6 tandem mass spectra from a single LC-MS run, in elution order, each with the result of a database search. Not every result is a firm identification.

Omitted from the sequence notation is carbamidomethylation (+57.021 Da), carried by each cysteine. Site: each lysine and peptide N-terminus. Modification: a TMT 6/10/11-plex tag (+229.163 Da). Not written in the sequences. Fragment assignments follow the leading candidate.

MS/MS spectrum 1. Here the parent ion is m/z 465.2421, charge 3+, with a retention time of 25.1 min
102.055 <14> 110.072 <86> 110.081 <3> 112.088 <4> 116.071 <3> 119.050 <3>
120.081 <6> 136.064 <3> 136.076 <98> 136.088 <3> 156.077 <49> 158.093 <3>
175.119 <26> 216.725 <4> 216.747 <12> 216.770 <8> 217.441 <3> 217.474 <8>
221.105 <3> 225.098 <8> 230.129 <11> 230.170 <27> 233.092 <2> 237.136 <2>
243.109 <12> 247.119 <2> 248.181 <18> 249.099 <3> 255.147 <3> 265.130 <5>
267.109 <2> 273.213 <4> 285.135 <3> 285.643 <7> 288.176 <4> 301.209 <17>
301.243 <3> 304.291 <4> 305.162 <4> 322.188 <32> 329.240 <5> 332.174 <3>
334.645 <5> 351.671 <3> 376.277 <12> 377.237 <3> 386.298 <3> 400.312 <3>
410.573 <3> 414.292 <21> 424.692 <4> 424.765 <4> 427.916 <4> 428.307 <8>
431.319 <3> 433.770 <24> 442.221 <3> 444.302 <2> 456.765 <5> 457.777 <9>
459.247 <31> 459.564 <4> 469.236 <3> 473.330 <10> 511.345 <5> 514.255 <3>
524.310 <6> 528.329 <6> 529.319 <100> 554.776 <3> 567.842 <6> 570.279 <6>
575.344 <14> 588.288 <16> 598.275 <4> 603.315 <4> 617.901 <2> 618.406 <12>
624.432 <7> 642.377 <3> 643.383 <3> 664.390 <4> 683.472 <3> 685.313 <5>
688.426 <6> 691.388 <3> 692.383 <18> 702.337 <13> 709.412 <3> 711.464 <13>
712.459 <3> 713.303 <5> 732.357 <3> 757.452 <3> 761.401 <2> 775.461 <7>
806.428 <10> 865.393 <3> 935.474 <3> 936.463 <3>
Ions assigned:
102.055,imm E
110.072,imm H
112.088,imm R-NH3
120.081,imm F
136.076,imm Y
158.093,y1-NH3
175.119,y1
230.129,y3^2
230.170,intact tag
249.099,int EH-H2O
267.109,int EH
273.213,a1
285.135,int HF
285.643,y4-H2O^2
301.209,b1
305.162,y2-NH3
322.188,y2
351.671,y5^2
386.298,a2
414.292,b2
424.692,y6-NH3^2
442.221,y3-NH3
459.247,y3
459.564,parent-NH3^3
529.319,b3
570.279,y4-H2O
588.288,y4
664.390,a4
685.313,y5-NH3
692.383,b4
702.337,y5
806.428,b5
865.393,y6
935.474,b6
Peptide: ALDYNEHFR
ID confidence: very high, 99%

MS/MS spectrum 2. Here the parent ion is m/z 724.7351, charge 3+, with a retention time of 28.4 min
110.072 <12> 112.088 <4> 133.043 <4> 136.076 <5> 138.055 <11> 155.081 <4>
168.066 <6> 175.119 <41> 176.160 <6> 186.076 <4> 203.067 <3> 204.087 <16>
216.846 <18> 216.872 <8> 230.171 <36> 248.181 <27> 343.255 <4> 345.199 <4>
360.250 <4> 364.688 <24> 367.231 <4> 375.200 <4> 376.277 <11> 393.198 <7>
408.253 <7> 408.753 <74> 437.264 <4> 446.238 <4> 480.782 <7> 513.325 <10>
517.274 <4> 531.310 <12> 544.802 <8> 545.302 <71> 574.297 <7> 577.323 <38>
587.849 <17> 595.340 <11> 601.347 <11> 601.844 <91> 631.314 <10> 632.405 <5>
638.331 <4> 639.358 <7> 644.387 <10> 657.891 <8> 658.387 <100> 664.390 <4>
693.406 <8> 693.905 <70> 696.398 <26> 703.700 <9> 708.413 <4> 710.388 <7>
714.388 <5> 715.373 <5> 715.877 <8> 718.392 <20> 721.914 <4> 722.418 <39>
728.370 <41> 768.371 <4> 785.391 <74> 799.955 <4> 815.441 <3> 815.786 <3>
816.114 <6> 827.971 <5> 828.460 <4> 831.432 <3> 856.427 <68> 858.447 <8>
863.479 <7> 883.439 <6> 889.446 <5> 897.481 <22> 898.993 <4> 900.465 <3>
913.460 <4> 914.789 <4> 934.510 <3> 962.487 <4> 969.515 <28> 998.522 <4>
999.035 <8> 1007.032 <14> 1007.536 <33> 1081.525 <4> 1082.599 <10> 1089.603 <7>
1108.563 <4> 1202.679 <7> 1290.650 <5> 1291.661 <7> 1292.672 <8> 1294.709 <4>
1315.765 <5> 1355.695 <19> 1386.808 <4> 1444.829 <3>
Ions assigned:
112.088,imm R-NH3
155.081,int GP
175.119,y1
230.171,intact tag
364.688,y8^2
375.200,y3
393.198,y9^2
408.753,b4^2
437.264,b5^2
446.238,y4
480.782,b6^2
517.274,y5
545.302,b7^2
574.297,y6
601.844,b8^2
631.314,y7
658.387,b9^2
693.905,b10^2
718.392,parent-H2O^3
722.418,b11^2
728.370,y8
768.371,y9-NH3
785.391,y9
827.971,b14^2
856.427,y10
863.479,b15^2
898.993,b16^2
934.510,b17^2
969.515,y11
999.035,b18^2
1082.599,y12
1089.603,b7
1202.679,b8
1315.765,b9
1355.695,y15
1386.808,b10
Peptide: GKGDGSELLAGPGGAAAER selected as M+1
ID confidence: very high, 99%

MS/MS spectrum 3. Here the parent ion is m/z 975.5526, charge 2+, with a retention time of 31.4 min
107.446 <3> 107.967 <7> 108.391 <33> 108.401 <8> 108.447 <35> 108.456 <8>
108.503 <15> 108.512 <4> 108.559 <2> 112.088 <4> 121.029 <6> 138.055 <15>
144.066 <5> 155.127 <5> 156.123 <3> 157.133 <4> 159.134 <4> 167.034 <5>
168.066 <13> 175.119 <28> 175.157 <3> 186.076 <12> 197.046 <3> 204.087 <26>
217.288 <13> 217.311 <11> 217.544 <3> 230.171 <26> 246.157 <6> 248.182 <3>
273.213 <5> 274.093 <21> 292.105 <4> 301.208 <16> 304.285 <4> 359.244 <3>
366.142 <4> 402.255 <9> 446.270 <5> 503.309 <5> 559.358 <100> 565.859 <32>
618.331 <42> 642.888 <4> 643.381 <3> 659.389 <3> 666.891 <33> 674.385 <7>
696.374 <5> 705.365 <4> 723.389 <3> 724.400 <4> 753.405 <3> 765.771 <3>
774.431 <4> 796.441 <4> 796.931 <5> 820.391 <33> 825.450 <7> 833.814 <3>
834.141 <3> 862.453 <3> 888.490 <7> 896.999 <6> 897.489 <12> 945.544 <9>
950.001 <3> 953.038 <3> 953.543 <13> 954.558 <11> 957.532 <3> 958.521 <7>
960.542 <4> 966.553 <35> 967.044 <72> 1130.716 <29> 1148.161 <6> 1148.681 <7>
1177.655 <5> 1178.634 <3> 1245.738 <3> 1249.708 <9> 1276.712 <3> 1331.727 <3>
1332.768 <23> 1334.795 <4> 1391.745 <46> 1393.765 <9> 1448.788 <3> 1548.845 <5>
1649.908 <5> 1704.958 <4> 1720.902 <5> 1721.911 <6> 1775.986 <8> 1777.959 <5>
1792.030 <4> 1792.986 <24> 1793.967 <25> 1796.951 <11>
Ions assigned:
112.088,imm R-NH3
175.119,y1
230.171,intact tag
246.157,y2
273.213,a1
301.208,b1
359.244,y3
402.255,b2
446.270,y4
503.309,b3
559.358,y5
565.859,y8^2
618.331,b4
666.891,y10^2
674.385,y6
696.374,b9^2
705.365,b5
724.400,y11^2
796.441,b11^2
820.391,b6
825.450,y13^2
888.490,b13^2
966.553,parent-H2O^2
967.044,parent-NH3^2
1130.716,y8
1177.655,b7
1245.738,y9
1276.712,b8
1332.768,y10
1391.745,b9
1548.845,y12
1649.908,y13
1704.958,b12
1775.986,b13
Peptide: ATTDSDKVDLSIAR
ID confidence: very high, 99%

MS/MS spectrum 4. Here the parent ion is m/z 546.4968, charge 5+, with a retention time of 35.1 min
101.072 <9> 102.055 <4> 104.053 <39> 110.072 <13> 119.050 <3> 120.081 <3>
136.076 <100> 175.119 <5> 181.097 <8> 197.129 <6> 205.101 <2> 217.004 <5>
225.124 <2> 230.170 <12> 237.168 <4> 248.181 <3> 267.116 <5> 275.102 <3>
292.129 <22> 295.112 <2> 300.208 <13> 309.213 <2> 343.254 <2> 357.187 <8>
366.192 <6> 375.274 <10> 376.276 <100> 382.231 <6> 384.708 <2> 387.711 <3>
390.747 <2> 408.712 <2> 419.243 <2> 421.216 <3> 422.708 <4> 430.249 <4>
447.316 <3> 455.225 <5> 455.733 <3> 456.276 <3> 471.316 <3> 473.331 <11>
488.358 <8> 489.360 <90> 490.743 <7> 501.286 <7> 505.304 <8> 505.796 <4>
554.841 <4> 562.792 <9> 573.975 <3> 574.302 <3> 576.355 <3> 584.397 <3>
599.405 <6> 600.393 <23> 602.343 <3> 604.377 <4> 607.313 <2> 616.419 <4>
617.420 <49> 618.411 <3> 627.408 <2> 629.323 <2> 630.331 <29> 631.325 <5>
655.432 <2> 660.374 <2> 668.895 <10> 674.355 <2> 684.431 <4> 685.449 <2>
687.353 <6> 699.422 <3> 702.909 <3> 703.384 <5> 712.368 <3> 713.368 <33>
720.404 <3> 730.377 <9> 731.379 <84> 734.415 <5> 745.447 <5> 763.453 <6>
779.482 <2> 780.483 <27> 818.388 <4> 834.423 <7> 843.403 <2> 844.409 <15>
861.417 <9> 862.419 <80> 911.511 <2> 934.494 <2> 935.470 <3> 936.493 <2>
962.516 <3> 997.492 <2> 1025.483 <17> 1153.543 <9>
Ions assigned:
101.072,imm Q
102.055,imm E
104.053,imm M
110.072,imm H
230.170,intact tag
237.168,y2^2
376.276,y1
390.747,b5-NH3^2
421.216,y9^3
471.316,b2
473.331,y2
505.304,b7^2
554.841,b8^2
562.792,y8^2
604.377,b9^2
631.325,y9^2
660.374,b10-NH3^2
668.895,b10^2
734.415,b11^2
780.483,b5-NH3
962.516,b15-H2O^2
Peptide: QLVARPDVVEMHDVTAQDPK with a sodium ion in place of a proton (+21.982 Da); the site is not settled
ID confidence: low, 40%

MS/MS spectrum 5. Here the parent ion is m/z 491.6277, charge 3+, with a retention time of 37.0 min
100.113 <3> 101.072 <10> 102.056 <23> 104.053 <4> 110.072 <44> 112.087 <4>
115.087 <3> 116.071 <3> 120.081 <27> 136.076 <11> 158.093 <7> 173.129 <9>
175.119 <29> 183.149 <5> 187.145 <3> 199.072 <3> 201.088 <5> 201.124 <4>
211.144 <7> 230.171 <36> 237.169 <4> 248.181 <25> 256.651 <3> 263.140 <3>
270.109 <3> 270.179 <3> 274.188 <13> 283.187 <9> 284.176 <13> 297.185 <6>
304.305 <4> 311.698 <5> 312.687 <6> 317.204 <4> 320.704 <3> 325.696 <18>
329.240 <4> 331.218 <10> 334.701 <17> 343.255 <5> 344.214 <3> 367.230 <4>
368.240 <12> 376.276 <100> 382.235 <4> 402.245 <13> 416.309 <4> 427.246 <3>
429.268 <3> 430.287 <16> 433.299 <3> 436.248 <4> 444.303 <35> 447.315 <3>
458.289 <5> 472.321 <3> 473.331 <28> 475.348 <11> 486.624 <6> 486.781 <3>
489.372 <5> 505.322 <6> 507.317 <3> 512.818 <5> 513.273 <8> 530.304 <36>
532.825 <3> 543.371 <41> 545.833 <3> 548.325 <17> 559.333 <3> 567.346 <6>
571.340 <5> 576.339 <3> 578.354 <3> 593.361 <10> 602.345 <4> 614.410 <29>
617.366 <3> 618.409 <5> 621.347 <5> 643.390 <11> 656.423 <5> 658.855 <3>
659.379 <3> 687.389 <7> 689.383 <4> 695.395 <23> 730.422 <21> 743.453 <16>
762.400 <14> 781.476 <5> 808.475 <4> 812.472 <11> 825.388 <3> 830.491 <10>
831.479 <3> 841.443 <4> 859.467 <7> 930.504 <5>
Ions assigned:
101.072,imm Q
102.056,imm E
112.087,imm R-NH3
158.093,y1-NH3
175.119,y1
230.171,intact tag
274.188,y2
331.218,b1
402.245,y3
416.309,a2
444.303,b2
513.273,y4-NH3
530.304,y4
543.371,b3
614.410,b4
643.390,y5
730.422,y6
743.453,b5
812.472,b6-H2O
830.491,b6
841.443,y7-H2O
859.467,y7
930.504,y8
Peptide: TIVAESLQQVR
ID confidence: very high, 99%

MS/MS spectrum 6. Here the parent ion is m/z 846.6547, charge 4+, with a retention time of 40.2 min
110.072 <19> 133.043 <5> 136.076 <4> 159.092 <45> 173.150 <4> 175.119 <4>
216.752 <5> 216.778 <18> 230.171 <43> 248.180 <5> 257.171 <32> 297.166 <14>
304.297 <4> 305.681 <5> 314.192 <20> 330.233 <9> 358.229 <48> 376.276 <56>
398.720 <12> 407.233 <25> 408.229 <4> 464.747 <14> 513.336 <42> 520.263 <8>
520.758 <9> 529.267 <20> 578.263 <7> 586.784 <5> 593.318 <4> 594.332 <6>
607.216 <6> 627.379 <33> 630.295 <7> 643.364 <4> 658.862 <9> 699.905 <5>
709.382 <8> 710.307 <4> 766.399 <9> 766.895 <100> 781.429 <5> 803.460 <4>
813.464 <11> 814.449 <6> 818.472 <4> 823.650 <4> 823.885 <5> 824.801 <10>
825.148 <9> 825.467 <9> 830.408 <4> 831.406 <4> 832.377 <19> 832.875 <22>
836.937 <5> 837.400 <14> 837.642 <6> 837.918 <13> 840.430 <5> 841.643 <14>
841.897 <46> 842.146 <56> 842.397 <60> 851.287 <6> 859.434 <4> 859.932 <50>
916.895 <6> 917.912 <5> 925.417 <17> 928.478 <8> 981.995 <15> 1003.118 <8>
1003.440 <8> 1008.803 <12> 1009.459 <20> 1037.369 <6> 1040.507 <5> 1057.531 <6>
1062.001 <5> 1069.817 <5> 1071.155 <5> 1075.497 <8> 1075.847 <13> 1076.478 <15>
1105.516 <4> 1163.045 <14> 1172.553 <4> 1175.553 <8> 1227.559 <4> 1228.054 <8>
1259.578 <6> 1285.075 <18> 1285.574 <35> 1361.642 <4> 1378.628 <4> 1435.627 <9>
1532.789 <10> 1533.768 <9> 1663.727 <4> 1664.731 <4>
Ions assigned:
110.072,imm H
133.043,imm C(cam)
159.092,imm W
230.171,intact tag
257.171,y2^2
305.681,y3-NH3^2
314.192,y3^2
330.233,a1
358.229,b1
376.276,y1
398.720,y4-NH3^2
407.233,y4^2
464.747,y5^2
513.336,y2
520.263,y6-H2O^2
520.758,y6-NH3^2
529.267,y6^2
578.263,y7-NH3^2
586.784,y7^2
594.332,b6^2
607.216,int PFCSD
627.379,y3
630.295,y8^2
658.862,b7^2
709.382,b8^2
710.307,y9^2
766.895,b9^2
813.464,y4
830.408,b5
831.406,b5+i
832.377,y11^2
832.875,y11^2+i
841.643,parent-H2O^4
841.897,parent-NH3^4
842.146,parent-NH3^4+i
842.397,parent-NH3^4+2i
859.932,b10^2
916.895,y12-NH3^2
925.417,y12^2
928.478,y5
981.995,b12^2
1008.803,y20^3
1040.507,y6-NH3
1057.531,y6
1062.001,b13^2
1105.516,b14^2
1163.045,b15^2
1172.553,y7
1227.559,b16^2
1228.054,b16^2+i
1259.578,y8
1285.075,b17^2
1285.574,b17^2+i
1532.789,b9
1663.727,y11
1664.731,y11+i
Peptide: QPSQCKETDWPFCSDEDWNHK selected as M+2
ID confidence: very high, 99%

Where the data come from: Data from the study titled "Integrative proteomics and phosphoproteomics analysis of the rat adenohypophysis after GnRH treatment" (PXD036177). Source organism: Rattus norvegicus. The digest was prepared with trypsin. Acquisition: HCD on Q Exactive HF.